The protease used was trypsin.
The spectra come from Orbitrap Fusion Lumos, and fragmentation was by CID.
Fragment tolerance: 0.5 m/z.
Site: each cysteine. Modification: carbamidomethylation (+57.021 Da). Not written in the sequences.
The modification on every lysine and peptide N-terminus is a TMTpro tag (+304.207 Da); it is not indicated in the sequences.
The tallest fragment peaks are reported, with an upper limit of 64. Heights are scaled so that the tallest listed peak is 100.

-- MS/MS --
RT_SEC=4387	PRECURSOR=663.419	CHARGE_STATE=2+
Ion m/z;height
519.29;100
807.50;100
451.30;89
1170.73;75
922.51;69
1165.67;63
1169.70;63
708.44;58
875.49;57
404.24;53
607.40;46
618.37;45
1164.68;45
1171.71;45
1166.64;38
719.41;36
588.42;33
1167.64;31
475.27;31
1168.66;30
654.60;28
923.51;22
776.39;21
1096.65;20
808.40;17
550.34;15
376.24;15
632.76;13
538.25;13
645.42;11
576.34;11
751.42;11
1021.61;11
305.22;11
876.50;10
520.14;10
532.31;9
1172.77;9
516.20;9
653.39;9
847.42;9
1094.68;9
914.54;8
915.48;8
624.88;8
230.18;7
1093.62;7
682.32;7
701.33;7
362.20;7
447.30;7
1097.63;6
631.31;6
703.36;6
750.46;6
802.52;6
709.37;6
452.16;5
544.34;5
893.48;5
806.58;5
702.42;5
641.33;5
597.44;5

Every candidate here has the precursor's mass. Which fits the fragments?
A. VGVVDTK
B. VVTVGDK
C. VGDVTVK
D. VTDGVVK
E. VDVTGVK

E - VDVTGVK. b and y ion matches: 4 for A, 6 for B, 9 for C, 6 for D and 12 for E.

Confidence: almost certain, 99%
Annotation: 376.24: a1, 404.24: b1, 451.30: y1, 452.16: y1 isotope, 519.29: b2, 520.14: b2 isotope, 532.31: y2-H2O, 550.34: y2, 607.40: y3, 618.37: b3, 654.60: prec-H2O 2+, 701.33: b4-H2O, 708.44: y4, 709.37: y4 isotope, 719.41: b4, 776.39: b5, 807.50: y5, 808.40: y5 isotope, 875.49: b6, 876.50: b6 isotope, 922.51: y6, 923.51: y6 isotope